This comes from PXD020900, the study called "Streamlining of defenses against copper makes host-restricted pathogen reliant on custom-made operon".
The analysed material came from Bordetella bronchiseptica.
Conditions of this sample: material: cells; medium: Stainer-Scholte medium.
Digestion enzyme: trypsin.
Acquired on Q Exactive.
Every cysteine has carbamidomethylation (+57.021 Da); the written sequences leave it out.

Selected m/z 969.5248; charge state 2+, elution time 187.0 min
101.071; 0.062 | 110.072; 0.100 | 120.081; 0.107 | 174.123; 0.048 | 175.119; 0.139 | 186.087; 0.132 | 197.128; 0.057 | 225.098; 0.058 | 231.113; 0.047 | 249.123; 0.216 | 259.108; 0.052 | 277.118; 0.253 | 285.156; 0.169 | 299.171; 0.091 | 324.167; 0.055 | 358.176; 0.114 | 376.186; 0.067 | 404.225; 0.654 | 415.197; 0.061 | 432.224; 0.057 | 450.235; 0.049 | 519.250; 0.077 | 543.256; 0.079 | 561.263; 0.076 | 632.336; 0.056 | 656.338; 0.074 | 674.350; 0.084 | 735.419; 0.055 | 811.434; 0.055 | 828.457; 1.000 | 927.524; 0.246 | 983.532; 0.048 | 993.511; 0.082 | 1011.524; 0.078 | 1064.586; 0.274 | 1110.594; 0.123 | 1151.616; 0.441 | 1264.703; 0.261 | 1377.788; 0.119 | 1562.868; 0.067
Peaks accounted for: imm(Q) at 101.071; imm(H) at 110.072; imm(F) at 120.081; y1 at 175.119; int GQ at 186.087; int VP at 197.128; int SH at 225.098; a2 at 249.123; b2-18 at 259.108; b2 at 277.118; int VGQ at 285.156; int GQL at 299.171; int SHV at 324.167; b3-18 at 358.176; b3 at 376.186; y4 at 404.225; b4-18 at 415.197; int FVGQ at 432.224; y5 at 519.250; b5-18 at 543.256; b5 at 561.263; y6 at 632.336; b6-18 at 656.338; b6 at 674.350; y8-17 at 811.434; y8 at 828.457; y9 at 927.524; a9 at 983.532; b9-18 at 993.511; b9 at 1011.524; y10 at 1064.586; b10 at 1110.594; y11 at 1151.616; y12 at 1264.703; y13 at 1377.788; y15 at 1562.868
What it could be:
* EFVGQLLSHVPVLDTGAR	0.99
Modified residues: none | Mass error: -1.0 ppm | Explained intensity: 97% | Bonds covered: 12 of 17 | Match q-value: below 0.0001 | From protein: Sulfate-binding protein (sbp, A0ABR4R9Y7) | Residues whose order the peaks leave open: E1-F2, G4-Q5, P11-V12, T15-A17